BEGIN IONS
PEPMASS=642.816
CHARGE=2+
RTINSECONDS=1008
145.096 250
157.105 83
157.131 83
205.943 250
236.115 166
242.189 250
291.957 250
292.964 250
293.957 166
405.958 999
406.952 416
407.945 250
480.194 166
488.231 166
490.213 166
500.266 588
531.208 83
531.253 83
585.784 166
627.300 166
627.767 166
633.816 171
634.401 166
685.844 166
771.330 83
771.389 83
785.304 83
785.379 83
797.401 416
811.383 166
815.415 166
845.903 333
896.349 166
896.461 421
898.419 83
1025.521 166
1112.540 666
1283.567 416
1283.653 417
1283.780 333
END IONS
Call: TASEVDSSTFLK
Estimated probability: 0.90
Modified residues: none | Elemental formula: C55H89N13O22 | Bond coverage: 4 of 11 | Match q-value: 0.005 | Observed mass: 1283.617 Da | Order taken from the database: T1-A2, D6-K12
What each peak is: y10 (1112.540); y8 (896.461); y7 (797.401); a2 (145.096); precursor-H2O²⁺ (633.816); b5 (488.231); y9 (1025.521)

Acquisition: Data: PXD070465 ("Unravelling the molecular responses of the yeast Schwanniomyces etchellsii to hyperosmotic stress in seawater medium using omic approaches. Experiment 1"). Experimental condition: organism: Schwanniomyces etchellsii; strain: CECT 11406; material: yeast cells. The peptides result from digestion with trypsin. Spectra from TripleTOF 6600+.